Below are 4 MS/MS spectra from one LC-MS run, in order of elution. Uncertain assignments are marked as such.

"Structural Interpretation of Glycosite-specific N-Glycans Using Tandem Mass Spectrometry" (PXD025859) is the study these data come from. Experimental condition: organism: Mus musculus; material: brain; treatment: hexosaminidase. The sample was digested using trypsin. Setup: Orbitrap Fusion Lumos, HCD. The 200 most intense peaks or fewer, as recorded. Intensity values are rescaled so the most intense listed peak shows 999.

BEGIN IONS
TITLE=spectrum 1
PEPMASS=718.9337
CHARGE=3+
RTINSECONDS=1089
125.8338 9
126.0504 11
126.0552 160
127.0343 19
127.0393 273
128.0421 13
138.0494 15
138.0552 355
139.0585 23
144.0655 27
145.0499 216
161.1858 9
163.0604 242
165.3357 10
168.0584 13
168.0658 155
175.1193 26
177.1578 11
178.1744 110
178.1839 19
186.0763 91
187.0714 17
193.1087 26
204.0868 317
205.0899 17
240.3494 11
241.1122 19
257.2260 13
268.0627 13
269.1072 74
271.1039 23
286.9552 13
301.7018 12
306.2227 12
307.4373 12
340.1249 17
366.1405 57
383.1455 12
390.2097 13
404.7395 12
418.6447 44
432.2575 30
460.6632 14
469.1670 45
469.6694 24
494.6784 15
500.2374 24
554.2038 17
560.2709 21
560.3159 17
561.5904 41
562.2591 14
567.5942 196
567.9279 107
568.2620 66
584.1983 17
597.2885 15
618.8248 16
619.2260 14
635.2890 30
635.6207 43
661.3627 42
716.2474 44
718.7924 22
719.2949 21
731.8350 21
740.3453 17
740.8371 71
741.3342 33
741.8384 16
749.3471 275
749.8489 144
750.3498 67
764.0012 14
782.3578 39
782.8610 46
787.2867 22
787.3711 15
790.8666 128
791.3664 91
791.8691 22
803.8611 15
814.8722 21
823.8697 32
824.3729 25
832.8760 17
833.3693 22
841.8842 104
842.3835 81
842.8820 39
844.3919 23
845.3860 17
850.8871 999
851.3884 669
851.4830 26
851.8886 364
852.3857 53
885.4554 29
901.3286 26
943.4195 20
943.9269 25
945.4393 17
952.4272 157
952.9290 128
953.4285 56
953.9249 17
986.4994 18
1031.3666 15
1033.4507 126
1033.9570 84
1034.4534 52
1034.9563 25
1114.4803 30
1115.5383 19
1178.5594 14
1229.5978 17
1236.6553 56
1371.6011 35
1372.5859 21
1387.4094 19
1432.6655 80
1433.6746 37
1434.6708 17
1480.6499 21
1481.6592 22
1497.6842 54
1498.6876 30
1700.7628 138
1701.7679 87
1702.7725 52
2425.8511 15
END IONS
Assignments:
271.1039 y2 +HD
716.2474 y6
787.2867 y7 +A
901.3286 y8 +N
340.1249 b3 +DSH
469.1670 b4 +E
584.1983 b5 +D
418.6447 b7++ +HD
554.2038 b10-H2O++
Sequence: DSHEDHDTSTENADESNHD [90%]

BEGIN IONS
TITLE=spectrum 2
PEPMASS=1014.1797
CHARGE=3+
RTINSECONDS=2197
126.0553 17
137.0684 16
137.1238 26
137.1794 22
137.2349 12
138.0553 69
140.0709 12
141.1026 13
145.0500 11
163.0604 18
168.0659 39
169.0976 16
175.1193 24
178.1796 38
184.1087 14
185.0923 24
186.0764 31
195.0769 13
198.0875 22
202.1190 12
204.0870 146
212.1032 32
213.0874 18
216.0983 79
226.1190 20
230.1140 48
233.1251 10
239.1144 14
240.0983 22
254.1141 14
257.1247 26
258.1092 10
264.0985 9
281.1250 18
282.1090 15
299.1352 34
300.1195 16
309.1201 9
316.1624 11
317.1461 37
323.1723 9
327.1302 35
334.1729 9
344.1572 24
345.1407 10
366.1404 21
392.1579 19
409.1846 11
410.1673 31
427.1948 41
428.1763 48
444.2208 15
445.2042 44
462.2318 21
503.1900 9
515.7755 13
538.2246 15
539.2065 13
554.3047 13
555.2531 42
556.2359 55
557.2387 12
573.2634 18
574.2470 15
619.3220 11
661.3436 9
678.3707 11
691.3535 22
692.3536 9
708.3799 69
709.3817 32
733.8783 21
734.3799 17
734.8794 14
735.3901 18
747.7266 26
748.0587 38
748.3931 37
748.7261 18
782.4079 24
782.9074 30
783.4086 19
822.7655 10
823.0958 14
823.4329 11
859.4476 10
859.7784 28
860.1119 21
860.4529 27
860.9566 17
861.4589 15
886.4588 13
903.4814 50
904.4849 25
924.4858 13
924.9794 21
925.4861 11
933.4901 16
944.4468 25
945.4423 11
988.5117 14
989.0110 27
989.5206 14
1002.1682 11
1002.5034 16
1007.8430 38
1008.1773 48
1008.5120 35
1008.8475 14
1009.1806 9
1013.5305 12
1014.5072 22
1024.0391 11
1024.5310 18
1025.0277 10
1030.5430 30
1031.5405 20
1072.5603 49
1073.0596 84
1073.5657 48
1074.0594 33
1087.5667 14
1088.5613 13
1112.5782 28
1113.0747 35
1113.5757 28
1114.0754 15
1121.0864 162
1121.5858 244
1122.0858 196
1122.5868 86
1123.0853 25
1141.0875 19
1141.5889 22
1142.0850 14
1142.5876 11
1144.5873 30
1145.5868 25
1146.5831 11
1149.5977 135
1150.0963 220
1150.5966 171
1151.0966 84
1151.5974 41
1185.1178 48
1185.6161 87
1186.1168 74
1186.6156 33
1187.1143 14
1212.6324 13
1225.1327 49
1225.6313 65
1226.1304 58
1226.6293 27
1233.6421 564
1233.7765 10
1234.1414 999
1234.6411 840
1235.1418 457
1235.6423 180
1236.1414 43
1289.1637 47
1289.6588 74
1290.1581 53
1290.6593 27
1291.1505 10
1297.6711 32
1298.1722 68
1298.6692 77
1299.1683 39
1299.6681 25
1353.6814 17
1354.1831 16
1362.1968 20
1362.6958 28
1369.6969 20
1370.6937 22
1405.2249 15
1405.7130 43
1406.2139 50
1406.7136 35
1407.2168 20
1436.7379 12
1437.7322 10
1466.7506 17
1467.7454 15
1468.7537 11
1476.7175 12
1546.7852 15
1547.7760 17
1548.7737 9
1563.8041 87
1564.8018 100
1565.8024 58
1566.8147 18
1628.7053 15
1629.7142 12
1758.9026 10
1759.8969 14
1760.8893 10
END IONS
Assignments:
175.1193 y1 +R
554.3047 y5
708.3799 y7 +PG
933.4901 y9 +PQ
1030.5430 y10 +P
515.7755 y10++
1087.5667 y11 +G
1144.5873 y12 +G
1369.6969 y14 +PQ
1466.7506 y15 +P
733.8783 y15++
1563.8041 y16 +P
782.4079 y16++
924.9794 y18++ +Q[Deamidated]R
989.0110 y19++ +Q
1024.5310 y20++ +A
1073.0596 y21++ +P
1121.5858 y22++ +P
1150.0963 y23++ +G
1185.6161 y24++ +A
1234.1414 y25++ +P
1298.1722 y26++ +Q
1362.1968 y27++ +Q
1405.7130 y28++ +S
230.1140 b2 +QT
317.1461 b3 +S
445.2042 b4 +Q
573.2634 b5 +Q
1476.7175 b14
691.3535 y7-NH3
1546.7852 y16-NH3
1353.6814 y27-NH3++
212.1032 b2-H2O
213.0874 b2-NH3
299.1352 b3-H2O
300.1195 b3-NH3
427.1948 b4-H2O
428.1763 b4-NH3
555.2531 b5-H2O
556.2359 b5-NH3
202.1190 a2
1007.8430 precursor-H2O+++
141.1026 int PA-CO
169.0976 int PA
198.0875 int SQ-H2O
216.0983 int SQ
226.1190 int QP
257.1247 int QQ
258.1092 int QQ[Deamidated]
323.1723 int PPQ
344.1572 int SQQ
557.2387 b5-NH3 isotope
692.3536 y7-NH3 isotope
709.3817 y7 isotope
734.3799 y15++ isotope
734.8794 y15++ 2nd isotope
782.9074 y16++ isotope
783.4086 y16++ 2nd isotope
925.4861 y18++ isotope
989.5206 y19++ isotope
1008.1773 precursor-H2O+++ isotope
1008.5120 precursor-H2O+++ 2nd isotope
1008.8475 precursor-H2O+++ 3rd isotope
1025.0277 y20++ isotope
1031.5405 y10 isotope
1073.5657 y21++ isotope
1074.0594 y21++ 2nd isotope
1088.5613 y11 isotope
1122.0858 y22++ isotope
1122.5868 y22++ 2nd isotope
1123.0853 y22++ 3rd isotope
1145.5868 y12 isotope
1146.5831 y12 2nd isotope
1150.5966 y23++ isotope
1151.0966 y23++ 2nd isotope
1151.5974 y23++ 3rd isotope
1186.1168 y24++ isotope
1186.6156 y24++ 2nd isotope
1187.1143 y24++ 3rd isotope
1234.6411 y25++ isotope
1235.1418 y25++ 2nd isotope
1235.6423 y25++ 3rd isotope
1298.6692 y26++ isotope
1299.1683 y26++ 2nd isotope
1299.6681 y26++ 3rd isotope
1354.1831 y27-NH3++ isotope
1362.6958 y27++ isotope
1370.6937 y14 isotope
1406.2139 y28++ isotope
1406.7136 y28++ 2nd isotope
1407.2168 y28++ 3rd isotope
1467.7454 y15 isotope
1468.7537 y15 2nd isotope
1547.7760 y16-NH3 isotope
1548.7737 y16-NH3 2nd isotope
1564.8018 y16 isotope
1565.8024 y16 2nd isotope
1566.8147 y16 3rd isotope
Sequence: QTSQQPAGPPAQQ[Deamidated]RPPPQGGPPQPGPGPQR with an M+1 precursor [90%]

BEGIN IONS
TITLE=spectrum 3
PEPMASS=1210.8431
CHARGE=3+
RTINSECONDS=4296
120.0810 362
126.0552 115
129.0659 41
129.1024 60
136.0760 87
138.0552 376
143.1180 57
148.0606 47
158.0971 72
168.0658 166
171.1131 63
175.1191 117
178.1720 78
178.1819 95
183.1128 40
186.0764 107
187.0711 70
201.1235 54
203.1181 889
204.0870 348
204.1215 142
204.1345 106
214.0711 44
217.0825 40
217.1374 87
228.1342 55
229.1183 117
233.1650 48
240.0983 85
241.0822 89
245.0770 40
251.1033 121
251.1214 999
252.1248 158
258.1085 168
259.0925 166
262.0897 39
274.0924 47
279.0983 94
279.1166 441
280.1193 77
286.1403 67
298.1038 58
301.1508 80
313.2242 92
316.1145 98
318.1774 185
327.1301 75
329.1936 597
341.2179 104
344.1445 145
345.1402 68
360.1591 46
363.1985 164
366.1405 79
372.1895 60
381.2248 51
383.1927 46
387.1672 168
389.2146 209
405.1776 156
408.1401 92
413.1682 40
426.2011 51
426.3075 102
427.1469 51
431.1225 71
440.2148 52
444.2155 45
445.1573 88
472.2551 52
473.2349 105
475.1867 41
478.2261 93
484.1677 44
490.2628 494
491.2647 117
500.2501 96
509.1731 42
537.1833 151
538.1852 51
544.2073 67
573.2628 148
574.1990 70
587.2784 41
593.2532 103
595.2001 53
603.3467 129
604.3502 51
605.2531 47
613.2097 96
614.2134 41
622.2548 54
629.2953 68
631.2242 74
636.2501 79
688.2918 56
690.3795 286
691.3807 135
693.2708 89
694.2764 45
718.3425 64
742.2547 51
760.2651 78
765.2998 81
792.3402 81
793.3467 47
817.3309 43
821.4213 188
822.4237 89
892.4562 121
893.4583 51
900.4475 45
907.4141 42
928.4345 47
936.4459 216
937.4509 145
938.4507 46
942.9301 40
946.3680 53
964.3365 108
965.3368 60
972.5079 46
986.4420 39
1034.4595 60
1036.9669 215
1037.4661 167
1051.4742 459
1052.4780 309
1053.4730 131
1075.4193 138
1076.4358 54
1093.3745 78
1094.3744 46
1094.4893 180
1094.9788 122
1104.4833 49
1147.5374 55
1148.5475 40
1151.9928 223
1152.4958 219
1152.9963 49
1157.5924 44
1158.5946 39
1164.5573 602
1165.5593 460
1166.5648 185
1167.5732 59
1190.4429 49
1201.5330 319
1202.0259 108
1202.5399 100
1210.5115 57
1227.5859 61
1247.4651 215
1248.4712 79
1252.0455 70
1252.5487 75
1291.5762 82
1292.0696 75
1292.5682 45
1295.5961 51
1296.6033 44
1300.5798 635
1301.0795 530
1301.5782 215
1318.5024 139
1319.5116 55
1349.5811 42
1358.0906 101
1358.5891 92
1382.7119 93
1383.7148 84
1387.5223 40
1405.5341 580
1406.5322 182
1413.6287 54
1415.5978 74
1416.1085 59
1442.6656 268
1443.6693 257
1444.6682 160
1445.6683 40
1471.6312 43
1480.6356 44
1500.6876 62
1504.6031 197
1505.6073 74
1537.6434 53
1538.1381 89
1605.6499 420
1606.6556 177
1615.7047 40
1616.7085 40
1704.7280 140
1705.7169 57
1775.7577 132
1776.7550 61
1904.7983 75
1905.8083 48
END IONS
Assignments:
175.1191 y1 +R
363.1985 y3 +TS
478.2261 y4 +D
593.2532 y5 +D
765.2998 y7 +GD
1104.4833 y10 +PLE
1201.5330 y11 +P
171.1131 b2 +LG
341.2179 b4 +LG
928.4345 b9
143.1180 a2
313.2242 a4
1202.5399 y11 isotope
Sequence: LGLGIDEDDPT[Phospho]ADDSSAAVTEEM[Oxidation]PPLEGDDDTSR with an M+1 precursor [20%]; alternatively LGLGIDEDDPTADDSSAAVT[Phospho]EEM[Oxidation]PPLEGDDDTSR with an M+1 precursor [15%]; alternatively LGLGIDEDDPTADDS[Phospho]SAAVTEEM[Oxidation]PPLEGDDDTSR with an M+1 precursor [15%]; alternatively LGLGIDEDDPTADDSS[Phospho]AAVTEEM[Oxidation]PPLEGDDDTSR with an M+1 precursor [10%]

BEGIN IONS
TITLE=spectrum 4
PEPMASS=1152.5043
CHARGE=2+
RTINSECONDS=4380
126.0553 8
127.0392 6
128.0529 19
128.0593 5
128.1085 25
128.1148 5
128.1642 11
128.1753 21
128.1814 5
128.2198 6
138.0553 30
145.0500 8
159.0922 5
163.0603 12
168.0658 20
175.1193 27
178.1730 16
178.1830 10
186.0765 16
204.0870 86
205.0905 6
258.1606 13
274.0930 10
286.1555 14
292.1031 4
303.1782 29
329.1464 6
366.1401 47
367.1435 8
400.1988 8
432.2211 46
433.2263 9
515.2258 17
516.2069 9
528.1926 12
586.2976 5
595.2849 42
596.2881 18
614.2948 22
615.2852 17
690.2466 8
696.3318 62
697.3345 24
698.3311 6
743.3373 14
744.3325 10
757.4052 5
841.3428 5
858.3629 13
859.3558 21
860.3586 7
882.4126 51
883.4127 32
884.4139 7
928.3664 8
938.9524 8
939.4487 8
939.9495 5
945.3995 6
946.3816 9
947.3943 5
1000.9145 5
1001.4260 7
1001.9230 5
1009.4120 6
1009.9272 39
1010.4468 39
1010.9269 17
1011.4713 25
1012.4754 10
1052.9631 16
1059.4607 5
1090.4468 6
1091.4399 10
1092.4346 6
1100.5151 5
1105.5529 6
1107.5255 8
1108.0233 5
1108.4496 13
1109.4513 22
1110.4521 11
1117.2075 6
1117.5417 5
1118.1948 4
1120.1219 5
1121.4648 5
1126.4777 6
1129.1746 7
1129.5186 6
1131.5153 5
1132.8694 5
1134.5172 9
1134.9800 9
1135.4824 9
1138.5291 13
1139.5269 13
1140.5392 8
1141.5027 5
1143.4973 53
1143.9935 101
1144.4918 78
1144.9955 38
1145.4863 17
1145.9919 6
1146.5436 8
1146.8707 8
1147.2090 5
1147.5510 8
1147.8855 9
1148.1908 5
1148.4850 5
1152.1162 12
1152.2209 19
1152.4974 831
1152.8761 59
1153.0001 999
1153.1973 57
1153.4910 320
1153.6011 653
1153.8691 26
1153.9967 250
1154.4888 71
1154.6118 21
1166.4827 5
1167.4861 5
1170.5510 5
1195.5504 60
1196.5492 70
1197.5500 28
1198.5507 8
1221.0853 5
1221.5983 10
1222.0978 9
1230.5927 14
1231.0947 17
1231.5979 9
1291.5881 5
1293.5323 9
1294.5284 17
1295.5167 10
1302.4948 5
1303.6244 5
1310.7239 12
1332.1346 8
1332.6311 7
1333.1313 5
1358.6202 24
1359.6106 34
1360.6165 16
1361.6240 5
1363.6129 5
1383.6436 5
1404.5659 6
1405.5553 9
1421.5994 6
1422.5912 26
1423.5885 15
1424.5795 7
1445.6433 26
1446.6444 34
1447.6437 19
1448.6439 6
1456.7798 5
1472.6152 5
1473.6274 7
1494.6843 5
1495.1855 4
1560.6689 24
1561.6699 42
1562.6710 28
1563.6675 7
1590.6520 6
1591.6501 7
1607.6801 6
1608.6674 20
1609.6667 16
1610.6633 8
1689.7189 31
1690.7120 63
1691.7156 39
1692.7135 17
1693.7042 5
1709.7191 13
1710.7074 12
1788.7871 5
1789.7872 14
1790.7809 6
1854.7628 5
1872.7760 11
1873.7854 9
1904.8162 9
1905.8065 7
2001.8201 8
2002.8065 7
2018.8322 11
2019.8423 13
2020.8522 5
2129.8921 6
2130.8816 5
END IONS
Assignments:
175.1193 y1 +R
303.1782 y2 +Q
432.2211 y3 +E
595.2849 y4 +Y
696.3318 y5 +T
882.4126 y6 +W
1011.4713 y7 +Q[Deamidated]
1139.5269 y8 +Q
1196.5492 y9 +G
1359.6106 y10 +Y
1446.6444 y11 +S
1561.6699 y12 +D
1690.7120 y13 +E
1789.7872 y14 +V
1904.8162 y15 +D
2018.8322 y16 +N
1009.9272 y16++
1059.4607 y17++ +V
286.1555 b2 +WV
400.1988 b3 +N
515.2258 b4 +D
614.2948 b5 +V
743.3373 b6 +E
858.3629 b7 +D
945.3995 b8 +S
1108.4496 b9 +Y
1293.5323 b11 +GQ
1422.5912 b12 +Q[Deamidated]
1608.6674 b13 +W
1709.7191 b14 +T
1872.7760 b15 +Y
2001.8201 b16 +E
2129.8921 b17 +Q
1000.9145 y16-H2O++
1001.4260 y16-NH3++
841.3428 b7-NH3
928.3664 b8-NH3
1090.4468 b9-H2O
1091.4399 b9-NH3
1404.5659 b12-H2O
1405.5553 b12-NH3
1590.6520 b13-H2O
1591.6501 b13-NH3
1854.7628 b15-H2O
258.1606 a2
586.2976 a5
1143.4973 precursor-H2O++
1143.9935 precursor-NH3++
1152.4974 precursor++
329.1464 int VND
159.0922 imm W
433.2263 y3 isotope
596.2881 y4 isotope
697.3345 y5 isotope
883.4127 y6 isotope
884.4139 y6 2nd isotope
1001.9230 y16-NH3++ isotope
1012.4754 y7 isotope
1092.4346 b9-NH3 isotope
1140.5392 y8 isotope
1144.4918 precursor-NH3++ isotope
1144.9955 precursor-NH3++ 2nd isotope
1153.0001 precursor++ isotope
1197.5500 y9 isotope
1198.5507 y9 2nd isotope
1360.6165 y10 isotope
1361.6240 y10 2nd isotope
1423.5885 b12 isotope
1424.5795 b12 2nd isotope
1447.6437 y11 isotope
1448.6439 y11 2nd isotope
1562.6710 y12 isotope
1563.6675 y12 2nd isotope
1609.6667 b13 isotope
1610.6633 b13 2nd isotope
1691.7156 y13 isotope
1692.7135 y13 2nd isotope
1693.7042 y13 3rd isotope
1790.7809 y14 isotope
1873.7854 b15 isotope
1905.8065 y15 isotope
2002.8065 b16 isotope
2019.8423 y16 isotope
2020.8522 y16 2nd isotope
2130.8816 b17 isotope
Sequence: WVNDVEDSYGQQ[Deamidated]WTYEQR [65%]; alternatively WVNDVEDSYGQQWTYEQR with an M+1 precursor [25%]